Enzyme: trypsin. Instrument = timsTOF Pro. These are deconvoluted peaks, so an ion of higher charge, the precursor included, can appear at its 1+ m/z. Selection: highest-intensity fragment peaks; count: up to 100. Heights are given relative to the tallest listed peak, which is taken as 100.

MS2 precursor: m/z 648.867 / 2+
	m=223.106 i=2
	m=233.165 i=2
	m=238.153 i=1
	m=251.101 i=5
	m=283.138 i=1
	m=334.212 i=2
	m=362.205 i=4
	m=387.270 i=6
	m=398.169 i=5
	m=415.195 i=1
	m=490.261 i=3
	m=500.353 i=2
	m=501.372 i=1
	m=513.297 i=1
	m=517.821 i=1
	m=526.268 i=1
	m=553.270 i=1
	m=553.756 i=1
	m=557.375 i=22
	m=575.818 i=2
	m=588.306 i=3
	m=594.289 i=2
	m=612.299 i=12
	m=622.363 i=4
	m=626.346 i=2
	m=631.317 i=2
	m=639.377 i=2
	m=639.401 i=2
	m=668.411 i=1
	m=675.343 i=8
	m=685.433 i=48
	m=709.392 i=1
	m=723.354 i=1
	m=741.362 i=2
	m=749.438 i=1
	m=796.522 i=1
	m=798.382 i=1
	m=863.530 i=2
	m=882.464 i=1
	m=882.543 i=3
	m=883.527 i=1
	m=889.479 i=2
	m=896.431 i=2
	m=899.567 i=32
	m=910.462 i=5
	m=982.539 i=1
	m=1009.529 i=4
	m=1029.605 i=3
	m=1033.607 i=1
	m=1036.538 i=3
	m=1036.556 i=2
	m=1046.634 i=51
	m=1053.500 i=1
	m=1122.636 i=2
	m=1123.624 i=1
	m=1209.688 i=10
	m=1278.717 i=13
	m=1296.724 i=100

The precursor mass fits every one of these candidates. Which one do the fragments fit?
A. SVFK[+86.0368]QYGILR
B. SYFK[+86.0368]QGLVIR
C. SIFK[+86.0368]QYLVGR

Final answer: B, SYFK[+86.0368]QGLVIR. Matched fragment ions of the b and y series: 4 for A, 12 for B and 2 for C.

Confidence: 0.90
Fragment ions:
223.106 → a2+
251.101 → b2+
334.212 → int FK[+86.0368]-CO
362.205 → int FK[+86.0368]
387.270 → y3+
398.169 → b3+
490.261 → int FK[+86.0368]Q
500.353 → y4+
513.297 → int K[+86.0368]QGL
557.375 → y5+
594.289 → b4-H2O+
612.299 → b4+
668.411 → y6-NH3+
685.433 → y6+
882.464 → a7+
882.543 → y7-NH3+
899.567 → y7+
910.462 → b7+
1009.529 → b8+
1029.605 → y8-NH3+
1046.634 → y8+
1209.688 → y9+
1296.724 → parent+